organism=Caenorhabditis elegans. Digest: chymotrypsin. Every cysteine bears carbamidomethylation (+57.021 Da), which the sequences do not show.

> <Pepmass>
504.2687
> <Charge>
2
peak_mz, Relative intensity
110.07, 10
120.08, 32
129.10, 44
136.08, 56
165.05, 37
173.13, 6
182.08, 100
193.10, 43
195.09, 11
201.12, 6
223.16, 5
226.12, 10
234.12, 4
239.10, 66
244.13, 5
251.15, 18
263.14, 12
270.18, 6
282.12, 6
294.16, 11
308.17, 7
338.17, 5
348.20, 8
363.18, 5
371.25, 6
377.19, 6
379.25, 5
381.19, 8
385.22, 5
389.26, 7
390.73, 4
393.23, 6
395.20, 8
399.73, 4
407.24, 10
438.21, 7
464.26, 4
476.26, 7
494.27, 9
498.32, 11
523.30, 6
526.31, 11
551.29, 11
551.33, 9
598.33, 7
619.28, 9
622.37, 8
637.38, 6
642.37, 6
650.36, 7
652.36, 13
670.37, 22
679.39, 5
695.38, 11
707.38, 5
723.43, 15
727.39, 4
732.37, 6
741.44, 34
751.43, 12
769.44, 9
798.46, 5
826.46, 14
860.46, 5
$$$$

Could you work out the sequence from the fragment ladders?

Charge 2+ and m/z 504.2687 put the neutral mass of the precursor at 1006.523 Da.

y ions, from the C-terminus, starting at water plus a proton (19.018):
y1 182.08: +163.06 = Y
y2 239.10: +57.02 = G
y3 338.17: +99.07 = V
y(n) 619.28: +281.11 = an unread stretch
y(n) 732.37: +113.09 = L/I
y(n) 860.46: +128.09 = K
Last y ion to whole peptide (MH+): 147.07 = F

b series, read from the N-terminus, starting from a proton (1.007):
b(n) 389.26: +388.25 = an unread stretch
b(n) 526.31: +137.05 = H
b(n) 670.37: +144.06 = a mass that would fit G + S
b(n) 769.44: +99.07 = V
b(n) 826.46: +57.02 = G
The gap from the last b ion to the whole peptide (MH+, less water) is 163.06, which corresponds to Y

Partial sequence: FKLH[gap 144.06]VGY. L stands for leucine or isoleucine, which have the same mass.

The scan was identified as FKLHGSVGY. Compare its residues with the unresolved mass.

144.06: GS, 144.053 by calculation
Whole peptide: calculated 1006.524 Da, measured 1006.523.

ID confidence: confident, 99%
Assigned peaks: imm. H at 110.07, imm. F at 120.08, imm. Y at 136.08, y(1) at 182.08, int HG at 195.09, int LH-CO at 223.16, int GSV-H2O at 226.12, y(2) at 239.10, int GSV at 244.13, int LH at 251.15, int HGS at 282.12, int LHG at 308.17, y(3) at 338.17, b(3)-H2O at 371.25, int KLH at 379.25, int HGSV at 381.19, b(7)++ at 385.22, b(3) at 389.26, int LHGS at 395.20, a(4) at 498.32, b(4) at 526.31, y(6) at 619.28, a(6) at 642.37, b(6)-H2O at 652.36, b(6) at 670.37, y(7) at 732.37, a(7) at 741.44, b(7)-H2O at 751.43, b(7) at 769.44, a(8) at 798.46, b(8) at 826.46, y(8) at 860.46